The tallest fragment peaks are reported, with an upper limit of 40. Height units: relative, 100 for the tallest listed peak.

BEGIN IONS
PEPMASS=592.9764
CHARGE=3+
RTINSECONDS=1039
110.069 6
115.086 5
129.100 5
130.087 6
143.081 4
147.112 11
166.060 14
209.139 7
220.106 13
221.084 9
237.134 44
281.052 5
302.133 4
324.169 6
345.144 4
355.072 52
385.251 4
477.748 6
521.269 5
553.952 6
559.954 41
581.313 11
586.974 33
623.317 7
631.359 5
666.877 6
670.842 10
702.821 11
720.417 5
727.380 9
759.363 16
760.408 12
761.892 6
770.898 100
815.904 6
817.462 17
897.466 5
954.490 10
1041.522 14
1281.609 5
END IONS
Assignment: VHSLGELSGHEEELIK
Conf.: 99%
Chemical formula: C77H125N21O27
Explained intensity: 69%
Bonds covered: 13 of 15
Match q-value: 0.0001
Order not fixed by the main ion series: G5-E6
Fragment ions:
770.90	y14++
237.13	b2
559.95	y15+++
586.97	prec-H2O+++
759.36	b14++
1041.52	y9
760.41	y6
147.11	y1
702.82	b13++
670.84	y12++
954.49	y8
727.38	y13++
623.32	b6
209.14	a2
324.17	b3
130.09	y1-NH3
110.07	immonium H
477.75	y8++
761.89	y14-H2O++
815.90	b15++
631.36	y5
897.47	y7
521.27	y9++

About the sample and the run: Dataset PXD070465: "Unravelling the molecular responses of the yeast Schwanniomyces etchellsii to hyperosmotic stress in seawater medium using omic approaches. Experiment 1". Recorded for this sample: organism: Schwanniomyces etchellsii; strain: CECT 11406; material: yeast cells. Proteins were digested with trypsin. The peptides were measured on TripleTOF 6600+.